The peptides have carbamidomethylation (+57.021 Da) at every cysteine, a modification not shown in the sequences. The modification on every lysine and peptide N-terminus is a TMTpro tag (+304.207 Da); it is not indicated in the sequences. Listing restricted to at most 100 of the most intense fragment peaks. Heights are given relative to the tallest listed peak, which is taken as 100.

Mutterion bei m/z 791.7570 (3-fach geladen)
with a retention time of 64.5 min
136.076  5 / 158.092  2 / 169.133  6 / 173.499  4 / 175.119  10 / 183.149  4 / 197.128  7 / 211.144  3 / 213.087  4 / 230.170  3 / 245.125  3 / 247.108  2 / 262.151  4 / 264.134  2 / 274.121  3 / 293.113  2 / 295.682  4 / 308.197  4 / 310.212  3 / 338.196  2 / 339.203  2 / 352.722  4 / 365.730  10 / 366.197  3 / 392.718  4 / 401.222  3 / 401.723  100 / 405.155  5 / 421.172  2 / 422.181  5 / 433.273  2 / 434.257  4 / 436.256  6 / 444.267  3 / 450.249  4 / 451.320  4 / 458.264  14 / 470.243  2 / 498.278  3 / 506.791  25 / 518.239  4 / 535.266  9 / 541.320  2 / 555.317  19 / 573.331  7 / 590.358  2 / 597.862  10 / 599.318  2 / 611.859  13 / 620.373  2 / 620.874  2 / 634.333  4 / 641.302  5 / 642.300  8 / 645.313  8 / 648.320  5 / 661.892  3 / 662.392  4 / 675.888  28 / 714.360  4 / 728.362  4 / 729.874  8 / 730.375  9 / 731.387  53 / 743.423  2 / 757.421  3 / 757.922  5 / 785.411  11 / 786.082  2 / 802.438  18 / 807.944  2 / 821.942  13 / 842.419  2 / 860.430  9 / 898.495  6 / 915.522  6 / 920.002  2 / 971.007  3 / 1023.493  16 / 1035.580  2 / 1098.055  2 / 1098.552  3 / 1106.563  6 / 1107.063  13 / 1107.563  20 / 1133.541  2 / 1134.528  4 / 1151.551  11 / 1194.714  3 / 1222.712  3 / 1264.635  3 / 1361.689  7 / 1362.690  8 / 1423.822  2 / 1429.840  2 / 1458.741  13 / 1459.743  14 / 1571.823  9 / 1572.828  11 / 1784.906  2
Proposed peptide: ERPDLPPIQYEPVLCSR
ID confidence: 0.99
Precursor mass error: +0.4 ppm | Explained intensity: 79% | Bond coverage: 15 of 16 | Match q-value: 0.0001 | Measured neutral mass: 2372.249 Da | Stretches of unproven order: P3-D4
Peaks accounted for:
Imm-Y: 136.076
y1-NH3+: 158.092
internal PV-CO: 169.133
y1+: 175.119
internal LP-CO: 183.149
internal PV: 197.128
internal LP: 211.144
internal PD: 213.087
y2-NH3+: 245.125
y2+: 262.151
internal LC: 274.121
internal YE: 293.113
b2++: 295.682
internal LPP: 308.197
internal PVL: 310.212
internal PIQ: 339.203
y6++: 366.197
b4-H2O++: 392.718
b4++: 401.723
y3-NH3+: 405.155
internal QYE: 421.172
y3+: 422.181
b1+: 434.257
internal PPIQ: 436.256
b5++: 458.264
internal PVLC: 470.243
b6-NH3++: 498.278
b6++: 506.791
y4-NH3+: 518.239
y4+: 535.266
b7++: 555.317
b2-NH3+: 573.331
b2+: 590.358
internal PPIQY: 599.318
b8++: 611.859
y5+: 634.333
b9++: 675.888
y6-NH3+: 714.360
internal PPIQYE: 728.362
y12++: 729.874
y12++ M+1: 730.375
y6+: 731.387
b10++: 757.421
b10++ M+1: 757.922
b4-NH3+: 785.411
parent-NH3+++: 786.082
b4+: 802.438
b11++: 821.942
y7-H2O+: 842.419
y7+: 860.430
b5-NH3+: 898.495
b5+: 915.522
b13++: 920.002
y8+: 1023.493
y9-H2O+: 1133.541
y9-NH3+: 1134.528
y9+: 1151.551
a8+: 1194.714
b8+: 1222.712
y10+: 1264.635
y11+: 1361.689
y11+ M+1: 1362.690
y12+: 1458.741
y12+ M+1: 1459.743
y13+: 1571.823
y13+ M+1: 1572.828

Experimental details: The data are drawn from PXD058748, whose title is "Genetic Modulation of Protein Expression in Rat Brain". The sample was prepared from Rattus norvegicus. Conditions of this sample: material: whole brain. Peptides were produced with trypsin as the protease. Acquisition details: instrument Orbitrap Fusion, fragmentation HCD.